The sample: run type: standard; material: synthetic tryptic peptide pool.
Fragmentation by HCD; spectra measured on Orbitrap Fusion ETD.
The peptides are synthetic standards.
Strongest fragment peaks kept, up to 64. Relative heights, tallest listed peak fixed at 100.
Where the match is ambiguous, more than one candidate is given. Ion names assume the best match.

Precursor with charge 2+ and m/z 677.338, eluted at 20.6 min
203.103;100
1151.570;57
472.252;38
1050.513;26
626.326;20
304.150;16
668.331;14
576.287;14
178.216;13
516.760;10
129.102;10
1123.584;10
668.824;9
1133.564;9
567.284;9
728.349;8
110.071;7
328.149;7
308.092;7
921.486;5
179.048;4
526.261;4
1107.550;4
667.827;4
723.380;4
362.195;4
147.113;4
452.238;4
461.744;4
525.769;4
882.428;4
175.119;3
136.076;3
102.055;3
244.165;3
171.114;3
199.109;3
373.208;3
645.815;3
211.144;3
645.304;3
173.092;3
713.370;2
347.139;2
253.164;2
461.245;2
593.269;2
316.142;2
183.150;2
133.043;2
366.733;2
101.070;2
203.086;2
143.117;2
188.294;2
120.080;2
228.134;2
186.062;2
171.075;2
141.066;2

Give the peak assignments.
| m/z | ion |
|---|---|
| 203.10 | y2 |
| 304.15 | y3 |
| 728.35 | y7 |
| 882.43 | y9 |
| 472.25 | b4 |
| 626.33 | b6 |
| 723.38 | b7 |
| 362.20 | b7 2+ |
| 921.49 | b9 |
| 461.25 | b9 2+ |
| 1050.51 | b10 |
| 525.77 | b10 2+ |
| 1151.57 | b11 |
| 576.29 | b11 2+ |
| 253.16 | b2-NH3 |
| 452.24 | b9-H2O 2+ |
| 516.76 | b10-H2O 2+ |
| 1133.56 | b11-H2O |
| 567.28 | b11-H2O 2+ |
| 1123.58 | a11 |
| 668.33 | precursor-H2O 2+ |
| 668.82 | precursor-NH3 2+ |
| 171.11 | int(PT-CO) |
| 199.11 | int(PT) |
| 328.15 | int(PTE) |
| 102.06 | imm E |

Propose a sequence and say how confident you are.
LRSDPGPPTETPS [99%]

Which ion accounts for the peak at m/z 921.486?
The identity of the m/z 921.486 peak is b9: the first 9 residues (LRSDPGPPT), charge 1+.